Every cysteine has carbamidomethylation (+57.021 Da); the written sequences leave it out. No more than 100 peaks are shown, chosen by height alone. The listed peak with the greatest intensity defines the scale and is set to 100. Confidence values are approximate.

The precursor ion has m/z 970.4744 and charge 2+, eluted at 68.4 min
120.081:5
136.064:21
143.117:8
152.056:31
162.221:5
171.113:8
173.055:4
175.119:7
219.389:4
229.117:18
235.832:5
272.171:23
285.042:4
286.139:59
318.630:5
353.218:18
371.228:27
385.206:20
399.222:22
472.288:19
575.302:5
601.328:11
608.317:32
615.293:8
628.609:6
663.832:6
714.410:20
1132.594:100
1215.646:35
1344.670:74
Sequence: LDGLVET[Phospho]PTGYIESLPR, probability 0.99
Chemical formula: C83H135N20O31P
Precursor mass error: +0.1 ppm
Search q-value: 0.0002
Species: Homo sapiens
Precursor neutral mass: 1938.934 Da
Residues whose order the peaks leave open: L1-D2, V5-T7, P8-Y11, S14-L15
Peak assignments: {"143.117": "internal-GL-CO", "171.113": "internal-GL", "173.055": "internal-DG", "175.119": "y1", "229.117": "b2", "272.171": "y2", "286.139": "b3", "371.228": "a4", "385.206": "internal-DGLV", "399.222": "b4", "472.288": "y4", "601.328": "y5", "608.317": "y11-H3PO4^2", "714.410": "y6", "1132.594": "y10", "1344.670": "y12-H3PO4"}

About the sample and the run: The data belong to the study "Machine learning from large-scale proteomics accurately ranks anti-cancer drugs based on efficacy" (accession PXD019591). The sample was obtained from Homo sapiens. Conditions of this sample: material: cancer cell line. Peptides were generated by digestion with trypsin. Spectrometer: Q Exactive Plus.